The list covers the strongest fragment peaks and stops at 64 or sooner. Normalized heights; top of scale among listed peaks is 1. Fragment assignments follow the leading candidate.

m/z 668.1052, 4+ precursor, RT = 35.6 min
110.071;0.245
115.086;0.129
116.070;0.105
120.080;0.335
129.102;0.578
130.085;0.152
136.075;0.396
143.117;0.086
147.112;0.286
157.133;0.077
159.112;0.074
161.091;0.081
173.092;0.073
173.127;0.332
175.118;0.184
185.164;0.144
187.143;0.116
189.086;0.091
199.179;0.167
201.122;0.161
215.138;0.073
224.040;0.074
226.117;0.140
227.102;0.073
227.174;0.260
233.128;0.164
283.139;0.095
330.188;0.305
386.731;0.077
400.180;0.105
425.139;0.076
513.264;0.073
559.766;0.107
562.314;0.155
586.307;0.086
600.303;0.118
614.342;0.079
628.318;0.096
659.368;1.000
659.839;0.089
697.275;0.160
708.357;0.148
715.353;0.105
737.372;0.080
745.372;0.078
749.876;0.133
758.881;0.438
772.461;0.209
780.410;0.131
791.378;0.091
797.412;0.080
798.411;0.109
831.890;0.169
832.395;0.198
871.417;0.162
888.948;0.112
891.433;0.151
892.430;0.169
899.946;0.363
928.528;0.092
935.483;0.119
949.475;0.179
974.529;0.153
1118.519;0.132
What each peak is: 129.102 -> y1-H2O | 130.085 -> y1-NH3 | 147.112 -> y1 | 226.117 -> b2-H2O | 227.102 -> b2-NH3 | 283.139 -> internal-PQG | 330.188 -> y6²⁺ | 386.731 -> y7²⁺ | 400.180 -> internal-PSSQ | 513.264 -> internal-PSSQL | 562.314 -> y5 | 600.303 -> b17³⁺ | 614.342 -> b6 | 659.368 -> y6 | 708.357 -> b13²⁺ | 749.876 -> b14-H2O²⁺ | 758.881 -> b14²⁺ | 772.461 -> y7 | 798.411 -> b15-H2O²⁺ | 891.433 -> b17-NH3²⁺ | 899.946 -> b17²⁺ | 928.528 -> y9 | 949.475 -> b18²⁺
Rank 1: KDLSLGLDDSRTNTPQGVLPSSQLK
Confidence: strong
Alternatives: none close
Modifications: none
Formula: C113H193N33O41
Calculated mass: 2668.4032 Da
Matched intensity: 47%
Bond coverage: 9 of 24
From protein: Cyclin-dependent kinase 13 (CDK13, Q14004)
Taxon: Homo sapiens
Neutral mass: 2668.392 Da
Order not fixed by the main ion series: K1-G6, L7-N13, P15-Q16, S21-L24

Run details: Taxon: Homo sapiens. Experimental condition: strain: A549; material: cell lysate immunoprecipitate; extract: anti-FLAG immunoprecipitation. Proteolysis: trypsin. Instrument: Orbitrap Exploris 480; fragmentation: HCD.